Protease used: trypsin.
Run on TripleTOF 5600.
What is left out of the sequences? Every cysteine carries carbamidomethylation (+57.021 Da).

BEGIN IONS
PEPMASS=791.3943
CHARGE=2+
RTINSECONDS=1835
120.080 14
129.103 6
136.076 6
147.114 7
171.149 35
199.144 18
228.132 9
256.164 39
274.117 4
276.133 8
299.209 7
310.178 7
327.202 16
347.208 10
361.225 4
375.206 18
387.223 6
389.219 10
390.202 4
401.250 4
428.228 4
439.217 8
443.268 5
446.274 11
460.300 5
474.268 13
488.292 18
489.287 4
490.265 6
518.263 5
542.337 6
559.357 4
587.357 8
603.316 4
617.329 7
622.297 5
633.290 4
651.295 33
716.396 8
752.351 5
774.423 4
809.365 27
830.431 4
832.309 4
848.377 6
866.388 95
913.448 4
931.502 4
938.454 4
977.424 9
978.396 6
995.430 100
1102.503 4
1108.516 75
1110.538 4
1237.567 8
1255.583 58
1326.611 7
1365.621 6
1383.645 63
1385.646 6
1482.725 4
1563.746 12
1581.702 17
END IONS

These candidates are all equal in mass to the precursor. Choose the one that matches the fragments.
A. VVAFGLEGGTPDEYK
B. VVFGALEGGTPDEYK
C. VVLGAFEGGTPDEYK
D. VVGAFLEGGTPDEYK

VVGAFLEGGTPDEYK, listed as D.

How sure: very strong
Peaks accounted for: imm F at 120.080, y1-H2O at 129.103, imm Y at 136.076, y1 at 147.114, a2 at 171.149, b2 at 199.144, VGA internal at 228.132, b3 at 256.164, GAF internal at 276.133, a4 at 299.209, y2 at 310.178, b4 at 327.202, GAFL internal at 389.219, FLE internal at 390.202, y3 at 439.217, a5 at 446.274, b5 at 474.268, a6 at 559.357, b6 at 587.357, y5-H2O at 633.290, y5 at 651.295, b7 at 716.396, y6 at 752.351, y7 at 809.365, b9 at 830.431, y8-H2O at 848.377, y8 at 866.388, b10 at 931.502, y9-H2O at 977.424, y9-NH3 at 978.396, y9 at 995.430, y10 at 1108.516, y11-H2O at 1237.567, y11 at 1255.583, y12 at 1326.611, y13-H2O at 1365.621, y13 at 1383.645, y14 at 1482.725